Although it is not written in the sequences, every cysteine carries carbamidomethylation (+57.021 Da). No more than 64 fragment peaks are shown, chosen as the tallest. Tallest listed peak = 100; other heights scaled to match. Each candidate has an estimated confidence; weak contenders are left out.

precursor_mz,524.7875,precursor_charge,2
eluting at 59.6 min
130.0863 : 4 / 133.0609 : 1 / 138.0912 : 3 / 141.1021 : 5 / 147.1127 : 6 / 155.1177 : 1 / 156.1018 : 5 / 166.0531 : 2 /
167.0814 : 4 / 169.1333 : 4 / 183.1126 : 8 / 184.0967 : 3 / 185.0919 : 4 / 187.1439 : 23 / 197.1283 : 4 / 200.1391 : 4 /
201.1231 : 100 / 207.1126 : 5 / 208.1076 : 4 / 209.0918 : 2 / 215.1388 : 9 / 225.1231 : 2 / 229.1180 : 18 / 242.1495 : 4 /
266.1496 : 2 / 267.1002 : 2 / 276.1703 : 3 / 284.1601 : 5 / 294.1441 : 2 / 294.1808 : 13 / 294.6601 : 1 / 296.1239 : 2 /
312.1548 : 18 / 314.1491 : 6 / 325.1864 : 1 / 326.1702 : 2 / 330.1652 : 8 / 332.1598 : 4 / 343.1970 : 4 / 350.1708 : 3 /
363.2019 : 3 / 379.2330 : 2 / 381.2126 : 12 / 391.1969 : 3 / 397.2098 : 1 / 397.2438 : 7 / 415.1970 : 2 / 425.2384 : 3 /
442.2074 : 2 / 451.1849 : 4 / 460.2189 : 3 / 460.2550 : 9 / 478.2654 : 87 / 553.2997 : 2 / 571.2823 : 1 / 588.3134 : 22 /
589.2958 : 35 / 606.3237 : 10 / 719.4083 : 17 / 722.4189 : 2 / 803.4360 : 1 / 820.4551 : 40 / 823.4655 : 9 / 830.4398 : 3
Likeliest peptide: DLTIQPSFK [confident]
Formula: C48H77N11O15 | Precursor error: +0.4 ppm | Bonds covered: 7 of 8 | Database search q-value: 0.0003 | From protein: Titin (Ttn, A2ASS6) | Protein positions: 26096-26104 | Organism: Mus musculus | Order taken from the database: D1-L2
Explained peaks:
y1-NH3: 130.09
y1: 147.11
internal-PS-H2O: 167.08
internal-PS: 185.09
internal-LT-CO: 187.14
internal-LT-H2O: 197.13
a2: 201.12
internal-LT: 215.14
b2: 229.12
internal-IQ: 242.15
y2-H2O: 276.17
y2: 294.18
y5-H2O++: 294.66
b3-H2O: 312.15
internal-PSF-H2O: 314.15
internal-TIQ-H2O: 325.19
b3: 330.17
internal-PSF: 332.16
internal-TIQ: 343.20
y3-H2O: 363.20
y3: 381.21
b4-H2O: 425.24
internal-QPSF: 460.22
y4-H2O: 460.26
y4: 478.27
b5-H2O: 553.30
y5-H2O: 588.31
y5-NH3: 589.30
y5: 606.32
y6: 719.41
y7-NH3: 803.44
y7: 820.46

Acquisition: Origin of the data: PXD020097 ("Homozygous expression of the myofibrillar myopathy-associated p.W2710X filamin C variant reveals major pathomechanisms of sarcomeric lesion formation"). The sample was prepared from Mus musculus. Experimental condition: material: soleus muscle fiber sarcoplasm, laser-microdissected; extract: tryptic digest. Digestion enzyme: trypsin. Instrument = Q Exactive.